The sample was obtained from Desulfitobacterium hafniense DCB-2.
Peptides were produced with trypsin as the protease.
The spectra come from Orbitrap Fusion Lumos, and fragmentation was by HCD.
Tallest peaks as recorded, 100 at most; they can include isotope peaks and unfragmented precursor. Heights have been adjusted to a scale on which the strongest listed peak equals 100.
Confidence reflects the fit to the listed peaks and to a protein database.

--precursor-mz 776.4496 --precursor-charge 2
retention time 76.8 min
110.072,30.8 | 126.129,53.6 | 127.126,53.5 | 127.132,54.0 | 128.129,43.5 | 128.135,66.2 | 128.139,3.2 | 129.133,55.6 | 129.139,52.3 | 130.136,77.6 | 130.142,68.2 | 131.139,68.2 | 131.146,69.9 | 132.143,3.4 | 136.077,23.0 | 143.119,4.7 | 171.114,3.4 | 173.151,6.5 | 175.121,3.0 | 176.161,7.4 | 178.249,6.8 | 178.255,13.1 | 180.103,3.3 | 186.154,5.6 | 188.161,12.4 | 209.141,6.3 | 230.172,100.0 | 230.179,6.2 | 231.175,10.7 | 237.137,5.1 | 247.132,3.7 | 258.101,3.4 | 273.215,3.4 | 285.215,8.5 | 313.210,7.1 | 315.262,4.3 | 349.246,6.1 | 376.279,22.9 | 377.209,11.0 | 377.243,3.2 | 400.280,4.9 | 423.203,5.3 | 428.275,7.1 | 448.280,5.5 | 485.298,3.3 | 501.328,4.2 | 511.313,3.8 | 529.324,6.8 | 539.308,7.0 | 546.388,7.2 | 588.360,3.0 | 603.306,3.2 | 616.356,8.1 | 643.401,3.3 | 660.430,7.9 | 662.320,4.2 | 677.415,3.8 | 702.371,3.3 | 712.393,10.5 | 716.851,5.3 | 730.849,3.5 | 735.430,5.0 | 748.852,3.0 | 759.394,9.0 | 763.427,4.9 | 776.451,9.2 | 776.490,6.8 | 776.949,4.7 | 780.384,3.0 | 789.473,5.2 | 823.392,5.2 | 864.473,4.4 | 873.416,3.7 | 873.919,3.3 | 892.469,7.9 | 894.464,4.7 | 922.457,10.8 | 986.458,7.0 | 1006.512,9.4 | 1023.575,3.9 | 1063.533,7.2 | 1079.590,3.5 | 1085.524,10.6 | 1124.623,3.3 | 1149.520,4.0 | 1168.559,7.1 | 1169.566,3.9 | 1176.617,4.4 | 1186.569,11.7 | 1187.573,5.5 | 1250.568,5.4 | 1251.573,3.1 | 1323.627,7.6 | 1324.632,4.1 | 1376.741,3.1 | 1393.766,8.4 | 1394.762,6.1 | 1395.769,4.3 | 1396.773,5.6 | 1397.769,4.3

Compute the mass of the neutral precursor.
By the relation M = (m/z − 1.00728) × 2, M is 1550.885 Da.

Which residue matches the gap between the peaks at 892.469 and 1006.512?
The spacing comes out at 114.043. That corresponds to asparagine (N), residue mass 114.043.

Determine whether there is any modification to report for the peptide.
Modified: yes (a TMT 6/10/11-plex tag on the N-terminus and a TMT 6/10/11-plex tag on K10).

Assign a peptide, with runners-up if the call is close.
(+229.16)-PTTSFENGIK(+229.16)
Conf.: 0.99
Other candidates: -

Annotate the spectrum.
tag reporter 126.13, tag reporter 127.13, tag reporter 127.13, tag reporter 128.13, tag reporter 128.14, tag reporter 128.14, tag reporter 129.13, tag reporter 129.14, tag reporter 130.14, tag reporter 130.14, tag reporter 131.14, tag reporter 131.15, tag reporter M+1 132.14, tag ion 230.17, tag ion M+1 231.18, y1 376.28, a2 400.28, b2 428.28, a3 501.33, b3-H2O 511.31, b3 529.32, y3 546.39, a4 588.36, b4 616.36, y4-NH3 643.40, y4 660.43, a5 735.43, b5 763.43, prec 2+ 776.45, prec 2+ M+1 776.95, y5 789.47, a6 864.47, b6 892.47, b7 1006.51, y7 1023.58, b8 1063.53, y8 1124.62, b9 1176.62